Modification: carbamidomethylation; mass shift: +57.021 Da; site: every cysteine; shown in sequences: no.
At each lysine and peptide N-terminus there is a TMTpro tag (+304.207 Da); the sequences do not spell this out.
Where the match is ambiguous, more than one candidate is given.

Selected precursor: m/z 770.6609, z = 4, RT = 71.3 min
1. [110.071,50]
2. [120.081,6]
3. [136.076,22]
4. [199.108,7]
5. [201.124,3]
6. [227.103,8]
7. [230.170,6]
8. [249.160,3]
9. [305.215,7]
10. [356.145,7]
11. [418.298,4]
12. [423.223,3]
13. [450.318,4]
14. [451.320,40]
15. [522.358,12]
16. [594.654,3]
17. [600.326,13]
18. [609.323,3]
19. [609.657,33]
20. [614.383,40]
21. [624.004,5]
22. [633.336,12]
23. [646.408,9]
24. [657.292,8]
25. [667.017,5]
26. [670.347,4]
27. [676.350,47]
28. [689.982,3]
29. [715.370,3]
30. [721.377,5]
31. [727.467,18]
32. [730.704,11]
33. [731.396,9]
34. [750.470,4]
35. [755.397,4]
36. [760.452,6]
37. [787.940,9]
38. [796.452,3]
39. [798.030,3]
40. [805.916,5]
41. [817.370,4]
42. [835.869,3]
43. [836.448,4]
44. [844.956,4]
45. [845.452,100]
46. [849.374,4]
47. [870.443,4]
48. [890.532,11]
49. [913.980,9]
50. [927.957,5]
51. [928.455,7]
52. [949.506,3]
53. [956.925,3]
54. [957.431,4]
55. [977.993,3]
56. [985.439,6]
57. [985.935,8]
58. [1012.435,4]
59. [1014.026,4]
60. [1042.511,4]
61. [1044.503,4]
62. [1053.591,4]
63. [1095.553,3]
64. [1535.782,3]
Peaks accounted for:
451.320: y1 +K
614.383: y2 +Y
727.467: y3 +L
890.532: y4 +Y
1053.591: y5 +Y
418.298: b1 +L
646.408: b3 +ID
760.452: b4 +N
731.396: b10^2+
787.940: b11^2+ +I
845.452: b12^2+ +D
913.980: b13^2+ +H
609.657: b13^3+
949.506: b14^2+ +A
633.336: b14^3+
1014.026: b15^2+ +E
676.350: b15^3+
1095.553: b16^2+ +Y
730.704: b16^3+
836.448: b12-H2O^2+
201.124: IS internal
110.071: imm H
136.076: imm Y
305.215: tag ion
Likeliest peptide: LIDNISSREEIDHAEYYLYK [0.99]
Mods: only the fixed ones | Chemical formula: C127[13C]14H217N29[15N]4O43 | Precursor error: -0.5 ppm | Bonds covered: 13 of 19 | Protein: Small ribosomal subunit protein mS27 (MRPS27, Q92552) | Location: 75-94 | Organism: Homo sapiens | Observed mass: 3078.614 Da | Stretches of unproven order: I2-D3, I5-E10

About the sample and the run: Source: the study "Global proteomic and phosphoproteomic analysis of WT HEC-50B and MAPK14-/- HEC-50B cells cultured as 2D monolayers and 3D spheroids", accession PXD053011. Organism of origin: Homo sapiens. Experimental condition: strain: HEC-50B; material: cells; time: 12 days culture; extract: phosphopeptides (Fe-NTA enrichment); mixed conditions: wild type and MAPK14 knockout, 2D monolayer and 3D spheroid; fraction: 1. Proteins were cut into peptides with trypsin. Setup: Orbitrap Exploris 480, HCD.